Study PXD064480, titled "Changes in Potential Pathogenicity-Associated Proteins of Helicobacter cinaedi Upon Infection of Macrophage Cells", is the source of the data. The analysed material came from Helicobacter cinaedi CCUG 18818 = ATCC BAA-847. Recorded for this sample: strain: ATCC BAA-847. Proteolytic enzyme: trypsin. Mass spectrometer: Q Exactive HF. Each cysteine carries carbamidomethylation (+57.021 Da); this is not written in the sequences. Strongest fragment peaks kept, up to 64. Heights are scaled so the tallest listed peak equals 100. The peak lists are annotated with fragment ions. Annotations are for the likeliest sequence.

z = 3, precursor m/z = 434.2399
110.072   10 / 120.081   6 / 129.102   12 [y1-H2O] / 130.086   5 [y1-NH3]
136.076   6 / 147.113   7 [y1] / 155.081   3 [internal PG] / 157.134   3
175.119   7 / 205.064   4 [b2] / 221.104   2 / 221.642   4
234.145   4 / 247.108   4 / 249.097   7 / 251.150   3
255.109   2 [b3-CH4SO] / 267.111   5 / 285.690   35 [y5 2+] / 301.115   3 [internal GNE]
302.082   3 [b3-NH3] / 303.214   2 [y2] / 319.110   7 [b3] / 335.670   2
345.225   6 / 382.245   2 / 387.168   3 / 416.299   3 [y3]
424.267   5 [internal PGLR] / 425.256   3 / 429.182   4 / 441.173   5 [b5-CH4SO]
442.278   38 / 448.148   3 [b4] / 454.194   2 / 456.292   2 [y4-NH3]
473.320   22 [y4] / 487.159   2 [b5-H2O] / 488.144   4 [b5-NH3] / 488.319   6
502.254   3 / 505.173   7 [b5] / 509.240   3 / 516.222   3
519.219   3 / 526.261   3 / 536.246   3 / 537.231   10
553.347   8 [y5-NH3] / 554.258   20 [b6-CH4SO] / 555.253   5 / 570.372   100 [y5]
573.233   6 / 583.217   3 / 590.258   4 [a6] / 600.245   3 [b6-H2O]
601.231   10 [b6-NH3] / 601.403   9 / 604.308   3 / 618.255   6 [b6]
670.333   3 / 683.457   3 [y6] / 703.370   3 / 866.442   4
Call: M(+15.99)GNEGLIPGLRK (very strong)
Molecular formula: C55H97N17O17S | Monoisotopic mass: 1299.6969 Da | Precursor error: +0.7 ppm | Explained intensity: 60% | Bonds covered: 10 of 11 | Source protein: Small ribosomal subunit protein uS14 (rpsZ, A0AAI8MM92) | Taxon: Helicobacter cinaedi | Order not fixed by the main ion series: M1-G2